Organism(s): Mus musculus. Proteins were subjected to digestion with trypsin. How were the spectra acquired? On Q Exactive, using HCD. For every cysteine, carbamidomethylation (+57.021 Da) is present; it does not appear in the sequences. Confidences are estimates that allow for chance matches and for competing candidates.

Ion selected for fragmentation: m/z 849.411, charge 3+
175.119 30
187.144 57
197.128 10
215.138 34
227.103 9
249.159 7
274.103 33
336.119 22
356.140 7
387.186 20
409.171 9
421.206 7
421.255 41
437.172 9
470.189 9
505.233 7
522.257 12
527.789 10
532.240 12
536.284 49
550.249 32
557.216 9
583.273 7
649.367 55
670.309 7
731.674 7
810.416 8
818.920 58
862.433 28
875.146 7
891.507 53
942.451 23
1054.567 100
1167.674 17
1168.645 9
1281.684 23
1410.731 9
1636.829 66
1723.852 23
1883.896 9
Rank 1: ITGDYLCSPEENIYK[GG]IDFVR (99%)
Mods: a diglycine remnant of ubiquitin on K15; Theoretical neutral mass: 2545.2159 Da; Cleavages seen: 14 of 19; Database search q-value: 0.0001; Residues whose order the peaks leave open: I1-T2, G3-D4, P9-E10, N12-I13, F18-V19
Fragment assignments: 175.119: y1 | 421.255: y3 | 536.284: y4 | 649.367: y5 | 891.507: y6 | 1054.567: y7 | 527.789: y7++ | 1281.684: y9 | 1410.731: y10 | 1636.829: y12 | 818.920: y12++ | 1723.852: y13 | 862.433: y13++ | 1883.896: y14 | 942.451: y14++ | 215.138: b2 | 387.186: b4 | 550.249: b5 | 810.416: y12-NH3++ | 197.128: b2-H2O | 532.240: b5-H2O | 187.144: a2 | 522.257: a5 | 227.103: internal-PE | 274.103: internal-TGD | 336.119: internal-GDY | 470.189: internal-PEEN | 583.273: internal-PEENI